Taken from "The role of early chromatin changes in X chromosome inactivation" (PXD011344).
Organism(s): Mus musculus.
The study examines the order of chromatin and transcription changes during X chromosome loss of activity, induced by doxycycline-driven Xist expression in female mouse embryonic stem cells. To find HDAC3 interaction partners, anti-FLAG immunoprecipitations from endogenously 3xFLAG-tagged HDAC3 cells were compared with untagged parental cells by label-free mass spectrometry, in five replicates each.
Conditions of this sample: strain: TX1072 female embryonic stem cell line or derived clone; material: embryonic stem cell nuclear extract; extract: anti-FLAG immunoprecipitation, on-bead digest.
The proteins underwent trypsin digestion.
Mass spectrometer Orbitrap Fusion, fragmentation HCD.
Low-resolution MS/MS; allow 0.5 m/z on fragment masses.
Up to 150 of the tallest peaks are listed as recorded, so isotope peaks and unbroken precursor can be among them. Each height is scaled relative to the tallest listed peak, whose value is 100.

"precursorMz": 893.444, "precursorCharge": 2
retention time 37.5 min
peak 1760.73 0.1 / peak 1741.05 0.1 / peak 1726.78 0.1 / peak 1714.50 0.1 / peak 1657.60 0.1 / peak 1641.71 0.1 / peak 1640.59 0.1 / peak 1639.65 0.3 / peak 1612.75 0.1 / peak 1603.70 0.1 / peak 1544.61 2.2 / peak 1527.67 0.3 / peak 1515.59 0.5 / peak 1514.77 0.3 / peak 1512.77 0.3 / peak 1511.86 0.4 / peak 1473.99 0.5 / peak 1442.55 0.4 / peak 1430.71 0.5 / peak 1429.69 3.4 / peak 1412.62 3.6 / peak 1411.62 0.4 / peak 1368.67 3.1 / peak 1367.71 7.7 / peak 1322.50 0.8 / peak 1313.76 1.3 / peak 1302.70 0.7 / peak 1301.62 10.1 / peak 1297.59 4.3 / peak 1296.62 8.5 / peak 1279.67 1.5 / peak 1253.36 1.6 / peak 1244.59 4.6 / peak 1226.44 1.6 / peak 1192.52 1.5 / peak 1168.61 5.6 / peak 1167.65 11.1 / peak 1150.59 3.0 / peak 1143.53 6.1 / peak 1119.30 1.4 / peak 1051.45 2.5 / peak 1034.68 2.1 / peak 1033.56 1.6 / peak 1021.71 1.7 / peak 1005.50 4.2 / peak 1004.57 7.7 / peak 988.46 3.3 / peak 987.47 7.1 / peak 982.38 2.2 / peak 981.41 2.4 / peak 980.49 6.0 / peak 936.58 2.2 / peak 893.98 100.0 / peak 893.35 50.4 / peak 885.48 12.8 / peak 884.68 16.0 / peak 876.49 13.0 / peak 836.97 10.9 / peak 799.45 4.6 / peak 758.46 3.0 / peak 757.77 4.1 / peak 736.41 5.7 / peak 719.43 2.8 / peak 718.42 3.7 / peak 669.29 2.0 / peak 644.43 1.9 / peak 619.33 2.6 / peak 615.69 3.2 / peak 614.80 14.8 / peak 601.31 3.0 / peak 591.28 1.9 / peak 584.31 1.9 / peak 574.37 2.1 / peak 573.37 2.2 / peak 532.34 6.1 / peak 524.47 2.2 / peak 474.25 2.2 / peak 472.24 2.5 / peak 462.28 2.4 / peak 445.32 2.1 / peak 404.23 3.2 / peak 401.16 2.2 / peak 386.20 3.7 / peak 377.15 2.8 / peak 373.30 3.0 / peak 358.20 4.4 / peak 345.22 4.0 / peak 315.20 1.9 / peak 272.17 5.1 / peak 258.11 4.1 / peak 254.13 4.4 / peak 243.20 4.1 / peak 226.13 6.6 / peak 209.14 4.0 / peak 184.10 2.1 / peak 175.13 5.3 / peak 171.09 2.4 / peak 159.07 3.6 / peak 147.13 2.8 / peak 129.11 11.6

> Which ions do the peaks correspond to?
y1	147.13
y3	404.23
y4	532.34
y5	718.42
y7	876.49
y8	1004.57
y9	1167.65
y9^2	584.31
y10	1296.62
y11	1367.71
y12	1514.77
y14^2	836.97
b2	171.09
b3	272.17
b6	619.33
b13	1511.86
y1-H2O	129.11
y3-H2O	386.20
y9-NH3	1150.59
y10-NH3	1279.67
y13-H2O^2	799.45
b3-H2O	254.13
b4-H2O	401.16
b5-H2O	472.24
b6-H2O	601.31
b10-NH3	1051.45
a5	462.28
a6	591.28
prec-H2O^2	884.68
imm(W)	159.07
y8 M+1	1005.50
y9 M+1	1168.61
y10 M+1	1297.59
y11 M+1	1368.67
b13 M+1	1512.77

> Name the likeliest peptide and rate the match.
#1 LGTFAEYQASWKEQK 0.99